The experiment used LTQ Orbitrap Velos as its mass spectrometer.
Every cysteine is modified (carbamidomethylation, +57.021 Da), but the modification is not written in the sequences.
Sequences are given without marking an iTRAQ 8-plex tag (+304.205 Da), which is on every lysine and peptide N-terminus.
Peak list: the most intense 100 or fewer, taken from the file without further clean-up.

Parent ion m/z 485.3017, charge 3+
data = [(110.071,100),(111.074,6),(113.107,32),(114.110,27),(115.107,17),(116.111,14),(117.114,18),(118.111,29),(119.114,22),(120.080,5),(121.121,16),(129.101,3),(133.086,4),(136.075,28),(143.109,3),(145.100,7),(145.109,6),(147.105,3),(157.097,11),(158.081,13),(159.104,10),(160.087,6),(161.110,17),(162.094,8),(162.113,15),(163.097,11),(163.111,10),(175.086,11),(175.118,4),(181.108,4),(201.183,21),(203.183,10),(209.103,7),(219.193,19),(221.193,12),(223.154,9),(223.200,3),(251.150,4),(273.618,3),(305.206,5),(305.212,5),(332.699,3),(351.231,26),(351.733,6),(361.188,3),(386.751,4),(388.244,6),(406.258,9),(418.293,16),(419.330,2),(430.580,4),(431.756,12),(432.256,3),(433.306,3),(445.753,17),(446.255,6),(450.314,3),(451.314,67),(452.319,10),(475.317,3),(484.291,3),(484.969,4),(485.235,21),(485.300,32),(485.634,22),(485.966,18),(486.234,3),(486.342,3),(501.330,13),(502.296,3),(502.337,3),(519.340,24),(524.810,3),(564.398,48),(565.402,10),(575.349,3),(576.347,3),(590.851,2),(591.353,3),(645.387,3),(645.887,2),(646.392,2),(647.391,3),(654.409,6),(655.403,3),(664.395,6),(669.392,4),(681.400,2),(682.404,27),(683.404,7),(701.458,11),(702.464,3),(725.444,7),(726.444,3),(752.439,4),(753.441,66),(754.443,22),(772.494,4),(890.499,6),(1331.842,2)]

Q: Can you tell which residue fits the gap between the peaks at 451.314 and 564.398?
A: Spacing 113.084 -> leucine or isoleucine (L/I), residue mass 113.084.

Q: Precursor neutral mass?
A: Neutral mass = 3 × (m/z − 1.00728) = 1452.883 Da.

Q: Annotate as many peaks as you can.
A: y1 +K at 451.314; y2 +I at 564.398; y3 +H at 701.458; y3++ at 351.231; y4 +A at 772.494; y4++ at 386.751; b1 +L at 418.293; b2 +T at 519.340; b3 +Y at 682.404; b4 +A at 753.441; b5 +H at 890.499; b5++ at 445.753; b6++ +I at 502.296; y1-H2O at 433.306; b2-H2O at 501.330; b3-H2O at 664.395; a3 at 654.409; a4 at 725.444; precursor+++ at 485.300; AH-CO internal at 181.108; AH internal at 209.103; HI-CO internal at 223.154; HI internal at 251.150; H immonium at 110.071; Y immonium at 136.075; intact tag at 305.212; reporter at 113.107; reporter at 114.110; reporter at 115.107; reporter at 116.111; reporter at 117.114; reporter at 118.111; reporter at 119.114; reporter at 121.121; H immonium isotope at 111.074; y3++ isotope at 351.733; b5++ isotope at 446.255; y1 isotope at 452.319; precursor+++ isotope at 485.634; precursor+++ 2nd isotope at 485.966; b2-H2O isotope at 502.337; y2 isotope at 565.402; a3 isotope at 655.403; b3 isotope at 683.404; y3 isotope at 702.464; a4 isotope at 726.444; b4 isotope at 754.443

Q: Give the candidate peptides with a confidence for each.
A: LTYAHIK
Reliability: near certain

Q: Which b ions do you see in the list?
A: b1, b2, b3, b4, b5 and b6.

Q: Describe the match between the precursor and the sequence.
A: Taking 485.3044 as the calculated m/z, the error equals -5.6 ppm.

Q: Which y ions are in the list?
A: y1, y2, y3 and y4.

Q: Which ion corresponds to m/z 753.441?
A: m/z 753.441 is due to b4, that is, the first 4 residues (LTYA), charge 1+.